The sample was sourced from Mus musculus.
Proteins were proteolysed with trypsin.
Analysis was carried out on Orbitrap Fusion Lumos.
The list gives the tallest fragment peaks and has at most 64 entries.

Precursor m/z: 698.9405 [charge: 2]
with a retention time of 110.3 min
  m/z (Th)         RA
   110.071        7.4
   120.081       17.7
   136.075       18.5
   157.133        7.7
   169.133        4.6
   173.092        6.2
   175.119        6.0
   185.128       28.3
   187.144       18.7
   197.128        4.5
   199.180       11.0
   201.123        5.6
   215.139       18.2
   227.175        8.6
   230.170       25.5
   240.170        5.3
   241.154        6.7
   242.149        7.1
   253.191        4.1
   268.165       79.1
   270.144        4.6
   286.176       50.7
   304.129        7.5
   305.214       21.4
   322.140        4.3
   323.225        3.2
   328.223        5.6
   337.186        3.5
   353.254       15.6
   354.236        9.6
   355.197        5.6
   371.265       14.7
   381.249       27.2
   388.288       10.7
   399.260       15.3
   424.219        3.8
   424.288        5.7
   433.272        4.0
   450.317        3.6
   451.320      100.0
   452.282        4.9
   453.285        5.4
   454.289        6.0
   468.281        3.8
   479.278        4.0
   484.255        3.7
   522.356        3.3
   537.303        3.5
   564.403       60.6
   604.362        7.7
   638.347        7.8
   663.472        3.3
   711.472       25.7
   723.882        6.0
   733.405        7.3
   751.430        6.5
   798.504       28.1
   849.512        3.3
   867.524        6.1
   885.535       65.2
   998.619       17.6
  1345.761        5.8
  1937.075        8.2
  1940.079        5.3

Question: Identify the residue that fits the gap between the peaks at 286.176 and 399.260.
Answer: Gap of 113.084 observed, consistent with residue mass 113.084 for leucine or isoleucine (L/I).

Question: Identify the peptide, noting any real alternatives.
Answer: IATLISSFLK[TMTpro]
Confidence: 0.99
Other possibilities: none

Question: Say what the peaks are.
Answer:
451.320  y1
564.403  y2
711.472  y3
798.504  y4
885.535  y5
998.619  y6
185.128  b2
286.176  b3
399.260  b4
867.524  y5-H2O
268.165  b3-H2O
381.249  b4-H2O
157.133  a2
371.265  a4
173.092  internal AT
187.144  internal TL-CO
197.128  internal TL-H2O
199.180  internal LI-CO
201.123  internal IS
215.139  internal TL
227.175  internal LI
304.129  internal SSF-H2O
322.140  internal SSF
328.223  internal TLI
120.081  immonium F
305.214  cleaved tag

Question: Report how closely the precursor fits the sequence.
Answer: A theoretical m/z of 698.9404 puts the error at +0.2 ppm.

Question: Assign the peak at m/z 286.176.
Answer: That's b3 at m/z 286.176, in other words the first 3 residues (IAT), charge 1+.

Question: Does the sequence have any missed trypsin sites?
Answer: Count: 0.

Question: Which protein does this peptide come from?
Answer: Phosphoacetylglucosamine mutase (Pgm3, Q9CYR6), residues 301 to 310.